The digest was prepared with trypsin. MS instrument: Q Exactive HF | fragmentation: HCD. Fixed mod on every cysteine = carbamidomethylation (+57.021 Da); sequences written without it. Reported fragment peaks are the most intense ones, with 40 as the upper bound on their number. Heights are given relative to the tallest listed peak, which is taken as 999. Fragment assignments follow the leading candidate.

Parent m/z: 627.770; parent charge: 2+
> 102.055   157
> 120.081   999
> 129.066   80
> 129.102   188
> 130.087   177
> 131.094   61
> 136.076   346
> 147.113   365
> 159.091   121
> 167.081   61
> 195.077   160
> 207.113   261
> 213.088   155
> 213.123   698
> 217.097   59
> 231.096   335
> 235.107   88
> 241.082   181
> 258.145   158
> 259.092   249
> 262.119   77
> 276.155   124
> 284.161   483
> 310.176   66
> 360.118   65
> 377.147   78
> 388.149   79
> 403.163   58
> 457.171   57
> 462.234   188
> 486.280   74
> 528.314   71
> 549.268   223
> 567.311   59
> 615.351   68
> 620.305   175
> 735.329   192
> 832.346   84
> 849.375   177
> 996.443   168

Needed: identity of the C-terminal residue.
Lysine, written K.

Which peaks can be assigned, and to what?
147.113: y1+ +K
276.155: y2+ +E
462.234: y3+ +W
549.268: y4+ +S
620.305: y5+ +A
735.329: y6+ +D
849.375: y7+ +N
996.443: y8+ +F
259.092: b2+ +EE
129.102: y1-H2O+
130.087: y1-NH3+
258.145: y2-H2O+
832.346: y7-NH3+
241.082: b2-H2O+
388.149: b3-H2O+
102.055: a1+
231.096: a2+
262.119: FN internal
377.147: FND internal
403.163: SWE internal
120.081: imm(F)
159.091: imm(W)

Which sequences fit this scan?
EEFNDASWEK
How sure: firm
Alternatives: nothing close

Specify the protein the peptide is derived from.
Calreticulin (crt-1, P27798, Caenorhabditis elegans), residues 21 to 30.

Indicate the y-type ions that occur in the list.
y1, y2, y3, y4, y5, y6, y7 and y8.

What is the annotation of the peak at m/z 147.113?
m/z 147.113: y1+, the last residue (K), charge 1+.

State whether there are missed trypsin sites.
No.